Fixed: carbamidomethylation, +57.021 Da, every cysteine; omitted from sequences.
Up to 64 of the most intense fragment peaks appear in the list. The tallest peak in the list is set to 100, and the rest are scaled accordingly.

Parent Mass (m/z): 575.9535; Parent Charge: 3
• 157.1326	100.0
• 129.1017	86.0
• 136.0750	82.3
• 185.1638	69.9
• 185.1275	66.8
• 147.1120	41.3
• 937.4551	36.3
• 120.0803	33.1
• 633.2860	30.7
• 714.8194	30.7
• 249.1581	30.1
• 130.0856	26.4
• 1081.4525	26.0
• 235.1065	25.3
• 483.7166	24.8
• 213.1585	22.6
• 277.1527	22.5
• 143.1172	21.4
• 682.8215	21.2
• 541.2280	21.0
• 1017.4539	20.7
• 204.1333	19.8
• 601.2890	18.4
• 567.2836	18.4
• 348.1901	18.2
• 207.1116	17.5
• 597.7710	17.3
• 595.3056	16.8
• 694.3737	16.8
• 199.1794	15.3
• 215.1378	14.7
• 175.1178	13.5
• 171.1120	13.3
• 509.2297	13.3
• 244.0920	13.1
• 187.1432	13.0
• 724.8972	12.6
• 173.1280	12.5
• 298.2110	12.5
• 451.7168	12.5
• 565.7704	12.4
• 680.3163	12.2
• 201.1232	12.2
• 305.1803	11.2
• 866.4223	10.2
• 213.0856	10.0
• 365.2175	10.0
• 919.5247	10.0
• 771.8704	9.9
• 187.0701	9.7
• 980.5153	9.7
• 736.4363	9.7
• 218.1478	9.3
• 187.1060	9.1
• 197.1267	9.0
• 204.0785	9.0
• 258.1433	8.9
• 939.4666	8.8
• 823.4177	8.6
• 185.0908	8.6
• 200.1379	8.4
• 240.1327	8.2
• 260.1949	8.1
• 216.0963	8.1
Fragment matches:
* 147.1120 = y1
* 204.1333 = y2
* 305.1803 = y3
* 483.7166 = y9(2+)
* 1081.4525 = y10
* 541.2280 = y10(2+)
* 597.7710 = y11(2+)
* 633.2860 = y12(2+)
* 714.8194 = y13(2+)
* 185.1275 = b2
* 298.2110 = b3
* 129.1017 = y1-18
* 130.0856 = y1-17
* 187.1060 = y2-17
* 451.7168 = y9-64(2+)
* 1017.4539 = y10-64
* 509.2297 = y10-64(2+)
* 565.7704 = y11-64(2+)
* 601.2890 = y12-64(2+)
* 682.8215 = y13-64(2+)
* 157.1326 = a2
* 348.1901 = int(LYA)
* 136.0750 = immonium Y
Peptide: ALLYAIN[+0.9840]GGRDEM[+15.9949]TGK, probability 99%
Chemical formula: C73H120N20O26S
Monoisotopic mass: 1724.8403 Da
Precursor error: -1.0 ppm
Bond coverage: 9 of 15
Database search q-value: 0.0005
Precursor neutral mass: 1724.839 Da

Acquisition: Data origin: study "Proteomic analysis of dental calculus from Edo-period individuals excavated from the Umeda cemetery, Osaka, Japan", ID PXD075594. Recorded for this sample: organism: Homo sapiens; material: dental calculus (archaeological). Proteins were subjected to digestion with trypsin. MS/MS on Q Exactive Plus, fragmentation by HCD.